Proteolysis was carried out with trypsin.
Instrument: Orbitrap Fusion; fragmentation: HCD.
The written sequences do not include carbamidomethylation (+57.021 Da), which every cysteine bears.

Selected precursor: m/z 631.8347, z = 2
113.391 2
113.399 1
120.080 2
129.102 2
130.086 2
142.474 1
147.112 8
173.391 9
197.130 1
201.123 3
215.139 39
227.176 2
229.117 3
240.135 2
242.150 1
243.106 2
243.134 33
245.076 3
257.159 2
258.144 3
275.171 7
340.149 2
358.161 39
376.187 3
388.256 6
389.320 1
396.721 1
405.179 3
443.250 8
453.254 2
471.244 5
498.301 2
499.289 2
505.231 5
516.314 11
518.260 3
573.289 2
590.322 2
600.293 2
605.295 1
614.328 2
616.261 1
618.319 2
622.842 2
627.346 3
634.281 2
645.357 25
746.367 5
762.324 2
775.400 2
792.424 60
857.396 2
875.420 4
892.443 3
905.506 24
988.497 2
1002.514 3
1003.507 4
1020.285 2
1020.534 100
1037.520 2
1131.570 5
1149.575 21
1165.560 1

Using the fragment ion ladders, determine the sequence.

Precursor m/z 631.8347 at 2+ works out to 1261.655 Da neutral mass.

y series (read from the C-terminus; start 19.018, water plus a proton):
y1 147.112: +128.094 = K
y2 275.171: +128.059 = Q
y3 388.256: +113.085 = L/I
y4 516.314: +128.058 = Q
y5 645.357: +129.043 = E
y6 792.424: +147.067 = F
y7 905.506: +113.082 = L/I
y8 1020.534: +115.028 = D
y9 1149.575: +129.041 = E
Spacing between the final y ion and MH+: 113.09 = L/I

The b-ion series, read from the N-terminus, with a start of 1.007 (one proton):
b2 243.134: +242.127 = a mass that would fit E + L/I, or K + N
b3 358.161: +115.027 = D
b4 471.244: +113.083 = L/I
b5 618.319: +147.075 = F
b7 875.420: +257.101 = a mass that would fit A + W, or C(+57.02) + P, or E + Q
b8 988.497: +113.077 = L/I
Subtract the last b ion from the whole peptide (MH+, less water): 256.15 = a mass that would fit K + Q

LEDLFEQIQK matches; calculated mass 1261.655 Da. The ladders do not distinguish L from I.

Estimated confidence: secure
Fragment ions: y1 at 147.112, y2 at 275.171, y3 at 388.256, y4 at 516.314, y5 at 645.357, y6 at 792.424, y6(2+) at 396.721, y7 at 905.506, y7(2+) at 453.254, y8 at 1020.534, y9 at 1149.575, b2 at 243.134, b3 at 358.161, b4 at 471.244, b5 at 618.319, b7 at 875.420, b8 at 988.497, y1-H2O at 129.102, y1-NH3 at 130.086, y2-H2O at 257.159, y2-NH3 at 258.144, y4-H2O at 498.301, y4-NH3 at 499.289, y5-H2O at 627.346, y6-NH3 at 775.400, y8-H2O at 1002.514, y8-NH3 at 1003.507, y9-H2O at 1131.570, b3-H2O at 340.149, b7-H2O at 857.396, a2 at 215.139, a4 at 443.250, a5 at 590.322, DL-CO internal at 201.123, DL internal at 229.117, QI internal at 242.150, ED internal at 245.076, DLF internal at 376.187, FEQ internal at 405.179, EDLF internal at 505.231, LFEQ internal at 518.260, imm(F) at 120.080